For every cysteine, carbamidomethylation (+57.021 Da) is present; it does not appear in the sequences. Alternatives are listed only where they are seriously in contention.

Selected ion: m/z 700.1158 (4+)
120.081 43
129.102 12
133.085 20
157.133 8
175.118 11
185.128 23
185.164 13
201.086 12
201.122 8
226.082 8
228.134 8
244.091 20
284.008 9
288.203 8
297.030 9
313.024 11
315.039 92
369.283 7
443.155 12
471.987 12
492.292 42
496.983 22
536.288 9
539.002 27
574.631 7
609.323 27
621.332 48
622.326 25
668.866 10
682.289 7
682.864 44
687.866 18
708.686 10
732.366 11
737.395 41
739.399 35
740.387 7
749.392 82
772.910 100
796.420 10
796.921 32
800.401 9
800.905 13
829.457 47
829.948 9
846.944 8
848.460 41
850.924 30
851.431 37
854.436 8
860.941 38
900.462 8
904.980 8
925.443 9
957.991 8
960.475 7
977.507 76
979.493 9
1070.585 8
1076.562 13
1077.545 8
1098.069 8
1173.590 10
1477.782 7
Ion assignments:
ion	m/z
y1 +R	175.118
y2 +L	288.203
y4 +GF	492.292
y5 +E	621.332
y6 +Q	749.392
y7 +V	848.460
y8 +E	977.507
y9 +V	1076.562
y18++	1098.069
b6	739.399
b9 +FLA	1070.585
b10++ +F	609.323
b11++ +F	682.864
b12 +L	1477.782
b13++ +N	796.420
b14++ +E	860.941
y6-NH3	732.366
y8-NH3	960.475
b2-H2O++	120.081
int(LA-CO)	157.133
int(LA)	185.128
int(NE-H2O)	226.082
int(LN)	228.134
int(NE)	244.091
b13++ isotope	796.921
First choice: KQPFTHFLAFFLNEVEVQEGFLR with an M+1 precursor
Match probability: 0.90
Modified residues: none
Formula: C134H194N32O34
Explained intensity: 48%
Cleavages seen: 15 of 22
Protein: Activating signal cointegrator 1 complex subunit 1 (ASCC1, Q8N9N2)
Species: Homo sapiens

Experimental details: This one is from Homo sapiens. Digestion enzyme: trypsin. The fragments were produced by HCD.